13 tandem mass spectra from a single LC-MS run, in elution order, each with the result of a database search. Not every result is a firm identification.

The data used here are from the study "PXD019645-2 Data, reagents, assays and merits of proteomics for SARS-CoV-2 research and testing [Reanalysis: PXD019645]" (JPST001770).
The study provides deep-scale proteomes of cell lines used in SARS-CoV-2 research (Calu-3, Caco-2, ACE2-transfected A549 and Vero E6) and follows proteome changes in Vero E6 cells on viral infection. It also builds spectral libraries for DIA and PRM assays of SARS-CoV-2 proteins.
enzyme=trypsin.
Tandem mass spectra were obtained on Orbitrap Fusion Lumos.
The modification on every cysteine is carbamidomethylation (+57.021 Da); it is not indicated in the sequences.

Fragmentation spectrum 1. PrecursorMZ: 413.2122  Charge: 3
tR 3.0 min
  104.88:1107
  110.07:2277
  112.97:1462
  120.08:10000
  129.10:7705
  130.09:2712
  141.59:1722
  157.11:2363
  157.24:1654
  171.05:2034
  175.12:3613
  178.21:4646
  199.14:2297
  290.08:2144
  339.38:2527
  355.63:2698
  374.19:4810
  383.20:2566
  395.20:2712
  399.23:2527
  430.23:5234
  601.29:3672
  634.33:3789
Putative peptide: unidentified

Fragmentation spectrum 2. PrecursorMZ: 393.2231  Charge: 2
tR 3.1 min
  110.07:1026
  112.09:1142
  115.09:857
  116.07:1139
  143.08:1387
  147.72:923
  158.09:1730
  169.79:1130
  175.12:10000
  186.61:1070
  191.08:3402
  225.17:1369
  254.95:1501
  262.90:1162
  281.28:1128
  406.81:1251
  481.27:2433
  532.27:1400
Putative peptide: none found

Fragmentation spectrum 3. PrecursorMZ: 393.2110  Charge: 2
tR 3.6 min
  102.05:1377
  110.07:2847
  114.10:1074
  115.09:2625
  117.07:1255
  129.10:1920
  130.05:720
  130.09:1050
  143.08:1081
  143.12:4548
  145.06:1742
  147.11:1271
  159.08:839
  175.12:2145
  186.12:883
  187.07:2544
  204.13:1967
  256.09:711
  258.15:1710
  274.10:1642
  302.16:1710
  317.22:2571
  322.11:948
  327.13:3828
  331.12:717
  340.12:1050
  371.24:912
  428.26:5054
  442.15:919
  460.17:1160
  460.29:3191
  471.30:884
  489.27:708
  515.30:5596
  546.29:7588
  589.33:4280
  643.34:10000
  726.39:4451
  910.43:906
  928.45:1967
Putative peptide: no peptide assigned

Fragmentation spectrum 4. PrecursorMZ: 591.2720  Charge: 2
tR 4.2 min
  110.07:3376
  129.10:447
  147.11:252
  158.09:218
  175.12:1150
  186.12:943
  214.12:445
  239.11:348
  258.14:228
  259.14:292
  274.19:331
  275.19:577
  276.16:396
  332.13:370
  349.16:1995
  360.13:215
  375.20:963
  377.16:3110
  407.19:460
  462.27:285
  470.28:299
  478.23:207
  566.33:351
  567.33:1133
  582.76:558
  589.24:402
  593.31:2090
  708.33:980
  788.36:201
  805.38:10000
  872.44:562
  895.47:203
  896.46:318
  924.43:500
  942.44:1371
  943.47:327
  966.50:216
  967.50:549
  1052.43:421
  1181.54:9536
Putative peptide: no reliable match

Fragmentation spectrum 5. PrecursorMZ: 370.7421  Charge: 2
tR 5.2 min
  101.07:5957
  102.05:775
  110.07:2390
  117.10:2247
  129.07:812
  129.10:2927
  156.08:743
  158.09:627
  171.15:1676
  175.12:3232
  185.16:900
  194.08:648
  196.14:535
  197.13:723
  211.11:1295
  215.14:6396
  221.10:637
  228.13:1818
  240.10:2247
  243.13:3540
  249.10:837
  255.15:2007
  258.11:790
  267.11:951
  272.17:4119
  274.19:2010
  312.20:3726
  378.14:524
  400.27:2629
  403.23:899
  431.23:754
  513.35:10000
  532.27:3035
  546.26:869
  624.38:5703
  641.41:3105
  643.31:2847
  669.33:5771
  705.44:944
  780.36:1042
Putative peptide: unidentified

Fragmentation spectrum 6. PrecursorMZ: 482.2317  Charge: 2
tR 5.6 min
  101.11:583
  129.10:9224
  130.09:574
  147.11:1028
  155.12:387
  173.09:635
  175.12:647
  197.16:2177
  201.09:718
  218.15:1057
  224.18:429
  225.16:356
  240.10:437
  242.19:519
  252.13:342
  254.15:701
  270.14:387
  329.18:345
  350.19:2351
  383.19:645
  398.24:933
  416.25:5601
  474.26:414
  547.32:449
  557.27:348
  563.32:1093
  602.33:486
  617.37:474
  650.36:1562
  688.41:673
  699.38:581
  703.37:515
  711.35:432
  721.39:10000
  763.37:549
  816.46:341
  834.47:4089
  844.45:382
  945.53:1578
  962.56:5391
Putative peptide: unidentified

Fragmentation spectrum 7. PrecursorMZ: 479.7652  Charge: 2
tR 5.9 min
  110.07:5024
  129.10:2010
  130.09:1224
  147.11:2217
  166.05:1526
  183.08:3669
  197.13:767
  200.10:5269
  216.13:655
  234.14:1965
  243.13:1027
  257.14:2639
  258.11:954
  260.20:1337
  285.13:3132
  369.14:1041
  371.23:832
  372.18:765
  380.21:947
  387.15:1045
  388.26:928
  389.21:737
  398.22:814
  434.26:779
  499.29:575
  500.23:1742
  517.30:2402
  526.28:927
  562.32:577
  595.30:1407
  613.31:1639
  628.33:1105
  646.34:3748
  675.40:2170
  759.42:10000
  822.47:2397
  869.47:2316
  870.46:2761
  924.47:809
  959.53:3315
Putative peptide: unassigned

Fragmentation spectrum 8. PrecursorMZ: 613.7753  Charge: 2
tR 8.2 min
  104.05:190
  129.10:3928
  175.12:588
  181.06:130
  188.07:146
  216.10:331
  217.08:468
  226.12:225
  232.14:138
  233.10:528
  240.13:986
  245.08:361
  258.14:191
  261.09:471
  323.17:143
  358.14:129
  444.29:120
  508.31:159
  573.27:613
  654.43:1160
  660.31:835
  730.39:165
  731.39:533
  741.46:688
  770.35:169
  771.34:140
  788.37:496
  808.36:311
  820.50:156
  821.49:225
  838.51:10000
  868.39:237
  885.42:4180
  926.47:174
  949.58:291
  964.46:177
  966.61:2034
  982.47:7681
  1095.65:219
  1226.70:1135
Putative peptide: no peptide assigned

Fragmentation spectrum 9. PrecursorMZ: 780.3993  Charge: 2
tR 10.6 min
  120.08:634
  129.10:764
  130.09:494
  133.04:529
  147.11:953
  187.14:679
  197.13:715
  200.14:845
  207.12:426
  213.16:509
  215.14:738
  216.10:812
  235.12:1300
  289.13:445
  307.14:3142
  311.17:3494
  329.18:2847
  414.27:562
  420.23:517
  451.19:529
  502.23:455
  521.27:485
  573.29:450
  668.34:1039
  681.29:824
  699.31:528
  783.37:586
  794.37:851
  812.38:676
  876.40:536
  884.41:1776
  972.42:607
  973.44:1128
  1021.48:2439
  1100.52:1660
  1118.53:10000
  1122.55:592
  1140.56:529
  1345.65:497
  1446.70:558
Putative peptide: none found

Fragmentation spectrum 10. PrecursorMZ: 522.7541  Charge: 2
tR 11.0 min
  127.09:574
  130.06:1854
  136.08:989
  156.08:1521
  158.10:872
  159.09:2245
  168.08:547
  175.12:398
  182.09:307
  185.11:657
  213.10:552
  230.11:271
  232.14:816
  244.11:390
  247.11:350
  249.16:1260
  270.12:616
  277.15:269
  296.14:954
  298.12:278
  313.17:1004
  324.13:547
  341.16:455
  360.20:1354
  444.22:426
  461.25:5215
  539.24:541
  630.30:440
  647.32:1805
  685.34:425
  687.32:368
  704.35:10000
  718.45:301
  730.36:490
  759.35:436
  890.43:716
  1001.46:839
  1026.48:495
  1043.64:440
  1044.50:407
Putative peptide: no peptide assigned

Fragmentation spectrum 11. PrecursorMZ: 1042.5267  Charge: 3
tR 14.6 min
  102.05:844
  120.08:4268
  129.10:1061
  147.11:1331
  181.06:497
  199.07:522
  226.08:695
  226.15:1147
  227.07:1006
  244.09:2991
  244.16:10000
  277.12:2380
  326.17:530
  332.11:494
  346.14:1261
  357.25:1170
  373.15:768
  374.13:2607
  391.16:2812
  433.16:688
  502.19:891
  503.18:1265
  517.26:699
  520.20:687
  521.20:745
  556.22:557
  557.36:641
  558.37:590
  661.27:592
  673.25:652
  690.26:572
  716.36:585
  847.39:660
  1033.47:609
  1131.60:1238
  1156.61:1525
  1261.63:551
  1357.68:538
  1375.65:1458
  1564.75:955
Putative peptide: no peptide assigned

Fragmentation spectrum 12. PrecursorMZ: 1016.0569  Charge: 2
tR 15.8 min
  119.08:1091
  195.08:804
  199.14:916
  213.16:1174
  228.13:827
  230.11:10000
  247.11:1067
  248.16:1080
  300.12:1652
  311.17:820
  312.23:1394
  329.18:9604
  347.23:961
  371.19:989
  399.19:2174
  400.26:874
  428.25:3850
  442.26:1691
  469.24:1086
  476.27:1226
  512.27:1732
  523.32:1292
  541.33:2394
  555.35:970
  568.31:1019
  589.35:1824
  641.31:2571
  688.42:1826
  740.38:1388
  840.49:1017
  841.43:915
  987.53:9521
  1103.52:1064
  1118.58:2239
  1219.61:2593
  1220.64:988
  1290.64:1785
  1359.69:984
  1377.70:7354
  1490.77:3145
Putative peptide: no peptide assigned

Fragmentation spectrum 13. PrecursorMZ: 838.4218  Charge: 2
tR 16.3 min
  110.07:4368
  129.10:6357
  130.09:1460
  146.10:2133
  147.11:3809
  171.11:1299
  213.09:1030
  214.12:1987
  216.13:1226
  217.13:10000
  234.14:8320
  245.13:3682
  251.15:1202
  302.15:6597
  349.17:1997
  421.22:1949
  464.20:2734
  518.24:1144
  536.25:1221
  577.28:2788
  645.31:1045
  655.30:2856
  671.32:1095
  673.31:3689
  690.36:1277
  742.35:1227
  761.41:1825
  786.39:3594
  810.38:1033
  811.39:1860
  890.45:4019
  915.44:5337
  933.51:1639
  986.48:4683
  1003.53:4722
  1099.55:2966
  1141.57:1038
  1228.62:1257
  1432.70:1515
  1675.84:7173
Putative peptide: unidentified